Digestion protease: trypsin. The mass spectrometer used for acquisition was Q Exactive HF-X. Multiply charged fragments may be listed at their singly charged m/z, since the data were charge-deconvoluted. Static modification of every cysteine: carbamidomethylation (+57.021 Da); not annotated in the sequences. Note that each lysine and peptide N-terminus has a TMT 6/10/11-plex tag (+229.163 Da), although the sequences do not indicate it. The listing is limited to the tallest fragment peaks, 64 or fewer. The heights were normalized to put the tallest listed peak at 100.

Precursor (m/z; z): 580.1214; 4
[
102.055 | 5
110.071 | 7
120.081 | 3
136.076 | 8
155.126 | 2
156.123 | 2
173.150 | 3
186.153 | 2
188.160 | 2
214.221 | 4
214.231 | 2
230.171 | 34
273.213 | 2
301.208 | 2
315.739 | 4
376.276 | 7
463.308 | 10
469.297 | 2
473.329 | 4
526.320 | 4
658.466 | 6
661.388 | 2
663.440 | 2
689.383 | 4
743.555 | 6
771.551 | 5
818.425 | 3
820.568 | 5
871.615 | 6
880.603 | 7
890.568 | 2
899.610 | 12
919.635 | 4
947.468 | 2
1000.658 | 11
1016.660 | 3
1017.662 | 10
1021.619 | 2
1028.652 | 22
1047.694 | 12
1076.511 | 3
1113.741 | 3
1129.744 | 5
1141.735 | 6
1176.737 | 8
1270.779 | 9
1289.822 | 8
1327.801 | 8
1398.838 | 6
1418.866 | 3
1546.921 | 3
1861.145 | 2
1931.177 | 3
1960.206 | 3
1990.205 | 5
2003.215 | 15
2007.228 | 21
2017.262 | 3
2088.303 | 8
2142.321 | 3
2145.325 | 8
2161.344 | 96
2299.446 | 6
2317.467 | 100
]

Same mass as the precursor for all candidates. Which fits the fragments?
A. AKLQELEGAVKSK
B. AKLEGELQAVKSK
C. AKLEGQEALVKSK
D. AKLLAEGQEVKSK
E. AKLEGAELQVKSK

A

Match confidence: 0.99
Peak assignments:
- 2317.467: prec
- 230.171: tag ion
- 1028.652: b5
- 1047.694: y6
- 899.610: b4
- 1000.658: a5
- 463.308: y2
- 1270.779: b7
- 1289.822: y8
- 1176.737: y7
- 1327.801: b8
- 376.276: y1
- 1141.735: b6
- 1398.838: b9
- 658.466: b2
- 743.555: a3
- 871.615: a4
- 820.568: y3
- 102.055: imm E
- 771.551: b3
- 919.635: y4
- 2017.262: y12
- 1113.741: a6
- 1418.866: y9
- 1546.921: y10
- 301.208: b1
- 273.213: a1